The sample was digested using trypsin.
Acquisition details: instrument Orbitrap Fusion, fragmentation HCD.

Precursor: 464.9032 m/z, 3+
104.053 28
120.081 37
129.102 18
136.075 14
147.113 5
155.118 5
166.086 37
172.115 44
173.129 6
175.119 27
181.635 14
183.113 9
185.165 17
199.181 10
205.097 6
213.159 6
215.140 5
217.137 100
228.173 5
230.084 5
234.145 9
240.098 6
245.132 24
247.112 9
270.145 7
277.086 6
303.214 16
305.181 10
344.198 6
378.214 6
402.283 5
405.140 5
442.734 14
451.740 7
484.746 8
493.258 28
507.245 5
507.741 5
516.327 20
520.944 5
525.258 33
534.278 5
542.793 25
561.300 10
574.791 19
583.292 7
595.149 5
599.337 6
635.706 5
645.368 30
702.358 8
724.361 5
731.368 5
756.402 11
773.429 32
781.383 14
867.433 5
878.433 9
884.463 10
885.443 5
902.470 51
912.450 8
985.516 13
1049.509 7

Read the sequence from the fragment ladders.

The neutral mass calculated from the precursor m/z 464.9032 and charge 3+ is 1391.688 Da.

The y ladder begins at 19.018 (water plus a proton) and is read from the C-terminus:
y1 175.119: +156.101 = R
y2 303.214: +128.095 = K
y3 402.283: +99.069 = V
y4 516.327: +114.044 = N
y5 645.368: +129.041 = E
y6 773.429: +128.061 = Q
y7 902.470: +129.041 = E
y8 1049.509: +147.039 = M(+15.99)
The gap from the last y ion to the whole peptide (MH+) is 343.19, which corresponds to a stretch that the mass alone does not identify

b series | from N-terminus | start H+ (1.007):
b2 245.132: +244.125 = possibly F + P, or L/I + M (order not shown)
b3 344.198: +99.066 = V

Sequence with mass gaps: [gap 244.125]VM(+15.99)EQENVKR.

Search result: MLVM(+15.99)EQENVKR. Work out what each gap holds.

- ML: calculated 244.125, observed 244.125
Peptide mass: 1391.690 Da (calculated).

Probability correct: 99%
Fragment ions: 104.053 = immonium M, 175.119 = y1, 185.165 = int LV-CO, 213.159 = int LV, 217.137 = a2, 228.173 = int VK, 245.132 = b2, 247.112 = int VM(+15.99), 277.086 = int M(+15.99)E, 303.214 = y2, 344.198 = b3, 378.214 = y6-H2O 2+, 402.283 = y3, 442.734 = y7-H2O 2+, 451.740 = y7 2+, 493.258 = y8-CH4SO 2+, 516.327 = y4, 525.258 = y8 2+, 542.793 = y9-CH4SO 2+, 574.791 = y9 2+, 645.368 = y5, 756.402 = y6-NH3, 773.429 = y6, 884.463 = y7-H2O, 885.443 = y7-NH3, 902.470 = y7, 1049.509 = y8